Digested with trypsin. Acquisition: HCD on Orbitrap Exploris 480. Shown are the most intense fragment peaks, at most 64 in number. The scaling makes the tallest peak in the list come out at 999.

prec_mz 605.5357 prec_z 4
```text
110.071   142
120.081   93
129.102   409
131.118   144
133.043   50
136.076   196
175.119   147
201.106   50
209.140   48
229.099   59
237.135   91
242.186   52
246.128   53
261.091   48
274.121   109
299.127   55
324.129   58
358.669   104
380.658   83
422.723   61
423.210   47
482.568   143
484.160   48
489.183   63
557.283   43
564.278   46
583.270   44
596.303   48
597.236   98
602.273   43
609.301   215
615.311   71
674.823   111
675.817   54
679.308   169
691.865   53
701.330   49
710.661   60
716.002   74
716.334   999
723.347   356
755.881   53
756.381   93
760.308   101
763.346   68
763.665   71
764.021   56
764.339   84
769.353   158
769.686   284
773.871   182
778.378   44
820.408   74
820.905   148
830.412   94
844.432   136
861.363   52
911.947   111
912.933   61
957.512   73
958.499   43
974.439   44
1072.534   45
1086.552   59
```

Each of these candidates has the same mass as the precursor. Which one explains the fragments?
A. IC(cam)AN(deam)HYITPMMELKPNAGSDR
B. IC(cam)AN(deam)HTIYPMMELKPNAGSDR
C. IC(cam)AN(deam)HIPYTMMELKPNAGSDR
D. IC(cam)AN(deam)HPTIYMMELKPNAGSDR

A fits best. Matched b and y ions per candidate: 22 for A, 19 for B, 16 for C and 16 for D.

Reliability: 95%
Peak identities: y1 = 175.119, y7 = 716.334, y7++ = 358.669, y8 = 844.432, y8++ = 422.723, y9 = 957.512, y10 = 1086.552, y11++ = 609.301, y12++ = 674.823, y13++ = 723.347, y13+++ = 482.568, y14++ = 773.871, y15++ = 830.412, y16++ = 911.947, y19+++ = 716.002, y20+++ = 769.353, b2 = 274.121, b5++ = 299.127, b6 = 760.308, b6++ = 380.658, b8 = 974.439, b19+++ = 710.661, a2 = 246.128, int. PM-CO = 201.106, int. PM = 229.099, int. LK = 242.186, int. ME = 261.091, int. AN(deam)H = 324.129, int. C(cam)AN(deam)H = 484.160, int. PMME = 489.183, imm H = 110.071, imm C(cam) = 133.043, imm Y = 136.076, y20+++ 13C = 769.686